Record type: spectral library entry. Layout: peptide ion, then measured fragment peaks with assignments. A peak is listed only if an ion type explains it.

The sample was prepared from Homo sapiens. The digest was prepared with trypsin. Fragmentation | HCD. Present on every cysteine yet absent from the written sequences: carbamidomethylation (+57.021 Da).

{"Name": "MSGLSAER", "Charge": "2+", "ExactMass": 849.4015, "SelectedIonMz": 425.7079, "peaks": {"104.053": [54, "immonium M"], "175.119": [30, "y1"], "191.085": [27, "a2"], "219.080": [20, "b2"], "258.090": [12, "b3-18"], "462.231": [41, "y4"], "575.313": [10, "y5"], "632.337": [72, "y6"], "719.369": [100, "y7"]}}
Reliability: near certain